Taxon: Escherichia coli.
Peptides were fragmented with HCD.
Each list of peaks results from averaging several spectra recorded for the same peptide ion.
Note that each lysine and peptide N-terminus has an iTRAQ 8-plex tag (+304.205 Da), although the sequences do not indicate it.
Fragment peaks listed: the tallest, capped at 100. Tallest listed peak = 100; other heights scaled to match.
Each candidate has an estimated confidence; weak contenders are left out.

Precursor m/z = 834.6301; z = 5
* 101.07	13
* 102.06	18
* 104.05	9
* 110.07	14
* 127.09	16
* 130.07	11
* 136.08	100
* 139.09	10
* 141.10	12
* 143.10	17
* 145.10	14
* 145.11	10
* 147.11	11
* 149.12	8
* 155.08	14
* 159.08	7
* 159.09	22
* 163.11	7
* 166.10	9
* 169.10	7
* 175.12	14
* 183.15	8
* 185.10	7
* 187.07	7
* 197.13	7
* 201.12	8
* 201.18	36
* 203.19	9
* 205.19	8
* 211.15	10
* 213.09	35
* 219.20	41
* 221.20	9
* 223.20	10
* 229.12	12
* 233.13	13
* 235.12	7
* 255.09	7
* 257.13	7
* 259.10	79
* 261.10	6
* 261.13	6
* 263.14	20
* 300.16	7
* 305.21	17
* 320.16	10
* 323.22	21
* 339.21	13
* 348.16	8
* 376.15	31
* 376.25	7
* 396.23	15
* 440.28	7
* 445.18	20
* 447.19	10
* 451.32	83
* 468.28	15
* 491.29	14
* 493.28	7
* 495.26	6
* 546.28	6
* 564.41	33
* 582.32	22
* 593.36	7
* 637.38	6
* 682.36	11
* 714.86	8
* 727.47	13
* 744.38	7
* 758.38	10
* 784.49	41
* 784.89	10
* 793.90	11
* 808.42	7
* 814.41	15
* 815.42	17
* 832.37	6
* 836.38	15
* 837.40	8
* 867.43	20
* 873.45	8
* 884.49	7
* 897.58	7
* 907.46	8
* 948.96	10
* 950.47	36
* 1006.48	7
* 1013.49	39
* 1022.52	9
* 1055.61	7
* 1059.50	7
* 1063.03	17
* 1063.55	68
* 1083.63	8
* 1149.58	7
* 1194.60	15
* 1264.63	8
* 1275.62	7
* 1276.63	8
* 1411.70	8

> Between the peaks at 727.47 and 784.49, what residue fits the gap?
The gap amounts to 57.02; the matching residue is glycine (G) at residue mass 57.02.

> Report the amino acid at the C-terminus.
K, lysine.

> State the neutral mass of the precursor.
Multiplying (m/z − 1.00728) by 5 gives a neutral mass of 4168.114 Da.

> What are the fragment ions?
451.32 y(1) +K, 564.41 y(2) +I, 727.47 y(3) +Y, 784.49 y(4) +G, 897.58 y(5) +L, 1083.63 y(7) +DA, 468.28 b(1) +Y, 582.32 b(2) +N, 808.42 b(4) +PE, 1022.52 b(6) +VD, 1194.60 b(8) +TA, 714.86 b(10)^2+ +PH, 758.38 b(11)^2+ +S, 793.90 b(12)^2+ +A, 867.43 b(13)^2+ +F, 948.96 b(14)^2+ +Y, 1013.49 b(15)^2+ +E, 1063.03 b(16)^2+ +V, 884.49 y(14)-17^2+, 1411.70 b(10)-17, 784.89 b(12)-18^2+, 440.28 a(1), 300.16 LDA internal, 376.15 PYD internal, 447.19 PYDA internal, 102.06 imm E, 110.07 imm H, 136.08 imm Y, 305.21 intact tag

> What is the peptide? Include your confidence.
1. YNPEVDTAPHSAFYEVPYDATTSLLDALGYIK - confident, 99%